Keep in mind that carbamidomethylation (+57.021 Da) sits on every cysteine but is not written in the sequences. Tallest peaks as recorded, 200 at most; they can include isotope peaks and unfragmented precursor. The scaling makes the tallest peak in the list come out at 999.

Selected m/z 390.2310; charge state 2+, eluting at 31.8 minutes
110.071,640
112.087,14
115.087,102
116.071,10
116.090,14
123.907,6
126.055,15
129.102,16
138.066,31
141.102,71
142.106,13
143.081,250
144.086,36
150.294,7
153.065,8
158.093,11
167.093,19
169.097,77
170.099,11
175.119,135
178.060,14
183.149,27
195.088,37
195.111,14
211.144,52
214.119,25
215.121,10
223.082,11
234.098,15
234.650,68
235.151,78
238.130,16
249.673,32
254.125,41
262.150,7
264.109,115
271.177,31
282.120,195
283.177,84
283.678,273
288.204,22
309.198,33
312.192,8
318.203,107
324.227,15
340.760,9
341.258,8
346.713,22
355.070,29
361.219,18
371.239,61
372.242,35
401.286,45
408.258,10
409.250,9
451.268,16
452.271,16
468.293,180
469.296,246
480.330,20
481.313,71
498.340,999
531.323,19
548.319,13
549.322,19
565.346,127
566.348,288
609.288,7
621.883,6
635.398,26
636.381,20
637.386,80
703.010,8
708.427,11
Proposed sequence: SGHPLLR
ID confidence: 99%
Mods: none
Formula: C34H58N12O9
Monoisotopic mass: 778.4450 Da
Mass error: +3.2 ppm
Annotation:
  110.071 H immonium
  112.087 R-17 immonium
  158.093 y1-17
  167.093 int. GH-28
  175.119 y1
  183.149 int. PL-28
  195.088 int. GH
  211.144 int. PL
  249.673 y4^2
  254.125 a3
  264.109 b3-18
  271.177 y2-17
  282.120 b3
  288.204 y2
  318.203 y5^2
  324.227 int. PLL
  346.713 y6^2
  401.286 y3
  480.330 y4-18
  481.313 y4-17
  498.340 y4
  635.398 y5
Looks chimeric with: AAAPPPVR, 2+, precursor 389.73. Ions: b2 143.081, b3 214.119, y3 371.239, y4 468.293, y5 565.346, y6 636.381

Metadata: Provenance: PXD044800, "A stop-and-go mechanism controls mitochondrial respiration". This sample is of Saccharomyces cerevisiae origin. The study asks how assembly of respiratory complex IV and ATP synthase (complex V) is coordinated in yeast mitochondria, identifying the protein Mra1 as a brake on complex IV assembly. Mitochondria from wild-type and knockout yeast were analysed by complexome profiling (blue-native gel slices) and by differential label-free proteomics of triplicate mitochondrial preparations. The digest was prepared with trypsin. What were the spectra measured on? Orbitrap Exploris 480.